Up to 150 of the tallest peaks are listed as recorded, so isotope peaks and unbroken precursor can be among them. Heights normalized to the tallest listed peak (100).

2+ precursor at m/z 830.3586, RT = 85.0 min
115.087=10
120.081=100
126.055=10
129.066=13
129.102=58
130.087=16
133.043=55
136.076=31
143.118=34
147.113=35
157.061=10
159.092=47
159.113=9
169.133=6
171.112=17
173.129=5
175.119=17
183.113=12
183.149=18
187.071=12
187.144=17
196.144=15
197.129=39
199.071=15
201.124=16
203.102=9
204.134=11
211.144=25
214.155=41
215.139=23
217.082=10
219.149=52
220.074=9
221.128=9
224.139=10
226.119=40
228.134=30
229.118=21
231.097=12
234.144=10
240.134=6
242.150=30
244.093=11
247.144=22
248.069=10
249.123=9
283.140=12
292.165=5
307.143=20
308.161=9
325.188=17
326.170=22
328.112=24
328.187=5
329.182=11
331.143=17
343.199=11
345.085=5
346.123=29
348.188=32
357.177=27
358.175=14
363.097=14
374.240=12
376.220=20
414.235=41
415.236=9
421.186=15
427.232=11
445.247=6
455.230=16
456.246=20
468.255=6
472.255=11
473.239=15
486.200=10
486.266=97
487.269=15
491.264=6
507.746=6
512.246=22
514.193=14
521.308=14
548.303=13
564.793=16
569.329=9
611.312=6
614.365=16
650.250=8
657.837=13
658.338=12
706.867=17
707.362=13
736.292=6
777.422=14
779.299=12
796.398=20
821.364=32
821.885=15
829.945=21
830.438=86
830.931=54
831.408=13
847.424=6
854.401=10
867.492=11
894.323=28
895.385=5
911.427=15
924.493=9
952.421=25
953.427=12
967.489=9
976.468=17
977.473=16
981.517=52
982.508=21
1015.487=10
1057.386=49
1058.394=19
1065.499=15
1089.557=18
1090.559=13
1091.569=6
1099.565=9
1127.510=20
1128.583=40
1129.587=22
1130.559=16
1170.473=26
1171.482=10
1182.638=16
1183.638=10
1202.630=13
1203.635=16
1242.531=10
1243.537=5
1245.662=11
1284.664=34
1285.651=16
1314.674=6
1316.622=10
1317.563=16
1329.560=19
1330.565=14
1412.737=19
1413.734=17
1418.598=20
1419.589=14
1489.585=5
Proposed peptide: GIC[Carbamidomethyl]SDSEDGSMFNLK
How sure: 0.90
Calculated monoisotopic mass: 1658.6916 Da | Intensity explained: 17% | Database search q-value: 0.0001 | Taxon: Nematostella vectensis
Fragment annotation:
* 120.08 = immonium F
* 129.10 = y1-H2O
* 130.09 = y1-NH3
* 133.04 = immonium C(cam)
* 143.12 = a2
* 147.11 = y1
* 171.11 = b2
* 331.14 = b3
* 374.24 = y3
* 521.31 = y4
* 736.29 = y13-H2O^2
* 796.40 = y7
* 911.43 = y8
* 1127.51 = y10
* 1242.53 = y11
* 1243.54 = y11+i
* 1329.56 = y12
* 1330.57 = y12+i
* 1489.59 = y13

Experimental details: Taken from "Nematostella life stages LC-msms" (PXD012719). Species of origin: Nematostella vectensis. The study compares proteomes, especially toxin abundances, across life stages of the sea anemone Nematostella vectensis. Unfertilized eggs (4 replicates) were re-run separately from other stages to avoid carry-over of abundant adult toxins, and one adult female sample was re-run for comparability with the earlier dataset. Digestion of the proteins employed trypsin. Spectra were recorded on Q Exactive using HCD fragmentation.